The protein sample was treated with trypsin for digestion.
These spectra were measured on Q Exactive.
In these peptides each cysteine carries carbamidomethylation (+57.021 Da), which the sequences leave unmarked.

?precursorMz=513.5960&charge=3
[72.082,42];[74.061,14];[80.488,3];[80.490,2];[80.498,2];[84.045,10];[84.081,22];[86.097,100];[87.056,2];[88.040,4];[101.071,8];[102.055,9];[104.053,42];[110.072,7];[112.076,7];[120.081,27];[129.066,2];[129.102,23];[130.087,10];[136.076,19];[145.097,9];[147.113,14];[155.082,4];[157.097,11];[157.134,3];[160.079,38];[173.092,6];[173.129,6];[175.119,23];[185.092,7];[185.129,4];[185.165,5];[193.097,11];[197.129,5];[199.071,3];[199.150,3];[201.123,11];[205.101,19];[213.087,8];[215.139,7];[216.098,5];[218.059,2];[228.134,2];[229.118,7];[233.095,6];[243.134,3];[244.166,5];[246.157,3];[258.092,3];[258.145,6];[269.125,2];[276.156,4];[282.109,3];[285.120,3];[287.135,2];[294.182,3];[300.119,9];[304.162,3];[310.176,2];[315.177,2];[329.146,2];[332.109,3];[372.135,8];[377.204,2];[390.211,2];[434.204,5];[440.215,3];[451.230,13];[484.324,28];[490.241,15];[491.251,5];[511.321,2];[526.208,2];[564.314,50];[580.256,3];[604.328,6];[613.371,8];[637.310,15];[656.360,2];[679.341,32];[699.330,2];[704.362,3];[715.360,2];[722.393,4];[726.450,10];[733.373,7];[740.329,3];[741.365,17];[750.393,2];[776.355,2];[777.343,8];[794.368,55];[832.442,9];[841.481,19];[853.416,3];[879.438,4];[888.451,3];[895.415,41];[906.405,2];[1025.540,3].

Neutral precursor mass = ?
Evaluating 3 × (m/z − 1.00728) gives 1537.766 Da.

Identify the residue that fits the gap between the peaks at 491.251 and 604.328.
Gap: 113.077 | Match: leucine or isoleucine (L/I) | Residue mass: 113.084

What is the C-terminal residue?
Lysine, i.e. K.

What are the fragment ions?
immonium L/I 86.097 | immonium V 72.082 | y1-H2O 129.102 | immonium K-NH3 84.081 | immonium Y 136.076 | y1++ 74.061 | y1 147.113 | a2 193.097 | y1-NH3 130.087 | immonium E-H2O 84.045 | y7 832.442 | immonium E 102.055 | y6 733.373 | y2-H2O 258.145 | y5 604.328 | y4 491.251 | y2 276.156 | NTA internal 287.135 | immonium N 87.056 | y6-H2O 715.360 | NTA-H2O internal 269.125 | y3 377.204

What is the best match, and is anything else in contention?
- GYSNTAIVELNTEK, 99%